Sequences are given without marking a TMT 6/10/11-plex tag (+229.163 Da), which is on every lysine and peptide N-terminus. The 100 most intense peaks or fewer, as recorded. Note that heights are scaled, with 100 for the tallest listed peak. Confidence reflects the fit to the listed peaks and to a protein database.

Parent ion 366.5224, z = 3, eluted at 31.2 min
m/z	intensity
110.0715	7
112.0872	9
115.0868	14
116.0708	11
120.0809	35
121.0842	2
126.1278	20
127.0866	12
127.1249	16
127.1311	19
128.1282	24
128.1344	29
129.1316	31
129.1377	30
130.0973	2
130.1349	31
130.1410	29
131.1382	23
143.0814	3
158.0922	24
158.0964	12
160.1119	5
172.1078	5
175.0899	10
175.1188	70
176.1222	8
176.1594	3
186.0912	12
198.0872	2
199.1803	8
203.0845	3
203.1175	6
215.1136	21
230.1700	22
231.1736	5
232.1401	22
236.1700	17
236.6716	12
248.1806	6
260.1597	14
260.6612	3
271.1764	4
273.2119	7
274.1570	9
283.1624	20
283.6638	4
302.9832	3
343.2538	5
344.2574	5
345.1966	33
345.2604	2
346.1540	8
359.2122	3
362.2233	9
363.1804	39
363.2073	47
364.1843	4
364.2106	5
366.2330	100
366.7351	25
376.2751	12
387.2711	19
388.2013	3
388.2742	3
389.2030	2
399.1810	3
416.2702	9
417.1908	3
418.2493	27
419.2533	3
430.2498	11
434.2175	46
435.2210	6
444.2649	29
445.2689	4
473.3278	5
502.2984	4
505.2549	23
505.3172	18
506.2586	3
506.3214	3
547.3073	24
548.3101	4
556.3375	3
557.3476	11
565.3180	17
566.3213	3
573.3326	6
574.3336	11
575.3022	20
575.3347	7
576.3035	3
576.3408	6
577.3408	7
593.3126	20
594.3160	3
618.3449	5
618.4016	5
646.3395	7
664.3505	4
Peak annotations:
- y1 +R, 175.1188
- y2 +G, 232.1401
- y3 +M, 363.1804
- y4 +A, 434.2175
- y5 +A, 505.2549
- b1 +D, 345.1966
- b3 +TF, 593.3126
- b4 +A, 664.3505
- y1-NH3, 158.0922
- y2-NH3, 215.1136
- y3-NH3, 346.1540
- y4-NH3, 417.1908
- b3-H2O, 575.3022
- b4-H2O, 646.3395
- a2, 418.2493
- a3, 565.3180
- int. AA-CO, 115.0868
- int. AA, 143.0814
- int. AM-CO, 175.0899
- int. AM, 203.0845
- immonium R-NH3, 112.0872
- immonium F, 120.0809
- intact tag, 230.1700
- reporter ion, 126.1278
- reporter ion, 127.1249
- reporter ion, 127.1311
- reporter ion, 128.1282
- reporter ion, 128.1344
- reporter ion, 129.1316
- reporter ion, 129.1377
- reporter ion, 130.1349
- reporter ion, 130.1410
- reporter ion, 131.1382
- immonium F iso1, 121.0842
- y1 iso1, 176.1222
- intact tag iso1, 231.1736
- y3 iso1, 364.1843
- a2 iso1, 419.2533
- y4 iso1, 435.2210
- y5 iso1, 506.2586
- a3 iso1, 566.3213
- b3-H2O iso1, 576.3035
- b3 iso1, 594.3160
Candidates, best first:
- DTFAAMGR - very strong
PTMs: only the fixed ones | Calculated mass: 1096.5538 Da | Error: -7.7 ppm | Matched intensity: 56% | Bonds covered: 6 of 7 | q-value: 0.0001 | Organism: Equus caballus | Order not fixed by the main ion series: T2-F3

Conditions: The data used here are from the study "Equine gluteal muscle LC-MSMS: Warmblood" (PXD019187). Organism(s): Equus caballus. Recorded for this sample: strain: Warmblood; material: gluteus medius muscle; mixed groups: myofibrillar myopathy and control horses in one TMT10 set; extract: RIPA buffer protein extract, tryptic peptides. Peptides were generated by digestion with trypsin. MS used: Q Exactive HF.